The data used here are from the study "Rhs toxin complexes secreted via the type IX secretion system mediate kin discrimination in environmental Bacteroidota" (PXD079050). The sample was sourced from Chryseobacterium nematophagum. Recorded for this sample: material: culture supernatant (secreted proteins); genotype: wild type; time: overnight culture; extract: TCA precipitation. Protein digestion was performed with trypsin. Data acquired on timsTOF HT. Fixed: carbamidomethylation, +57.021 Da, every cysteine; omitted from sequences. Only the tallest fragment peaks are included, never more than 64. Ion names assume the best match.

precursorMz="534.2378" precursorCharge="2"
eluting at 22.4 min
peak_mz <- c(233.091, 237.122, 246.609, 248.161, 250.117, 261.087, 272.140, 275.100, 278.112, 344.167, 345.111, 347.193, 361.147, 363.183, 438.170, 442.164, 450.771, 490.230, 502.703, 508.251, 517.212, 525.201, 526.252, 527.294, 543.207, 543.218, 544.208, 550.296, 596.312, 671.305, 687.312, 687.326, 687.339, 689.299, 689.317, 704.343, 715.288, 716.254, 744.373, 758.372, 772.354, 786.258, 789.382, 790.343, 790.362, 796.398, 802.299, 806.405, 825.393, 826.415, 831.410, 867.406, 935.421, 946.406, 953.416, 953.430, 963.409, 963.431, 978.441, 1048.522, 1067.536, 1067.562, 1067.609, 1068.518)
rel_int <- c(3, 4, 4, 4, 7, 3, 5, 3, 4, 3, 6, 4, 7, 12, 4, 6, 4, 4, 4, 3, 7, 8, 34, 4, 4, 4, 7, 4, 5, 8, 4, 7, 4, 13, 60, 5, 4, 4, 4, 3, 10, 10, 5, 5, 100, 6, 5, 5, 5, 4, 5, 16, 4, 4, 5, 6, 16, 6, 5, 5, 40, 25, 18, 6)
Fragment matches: y(2) +TK 248.16, y(3) +D 363.18, y(4) +Y 526.25, y(5) +Y 689.32, y(6) +T 790.36, y(7) +Y 953.43, b(2) +NY 278.11, y(5)-H2O 671.31, y(6)-H2O 772.35, y(7)-H2O 935.42, b(2)-NH3 261.09, b(3)-H2O 361.15, b(4)-NH3 525.20, b(6)-H2O 802.30, a(2) 250.12, int YYD 442.16, int TYYD 543.21
Putative peptide: NYTYYDTK
Probability correct: 99%
Runners-up: none in contention
PTMs: none; Chemical formula: C49H66N10O17; Calculated monoisotopic mass: 1066.4607 Da; Precursor mass error: +0.3 ppm; Intensity explained: 47%; Observed mass: 1066.461 Da; Stretches of unproven order: T7-K8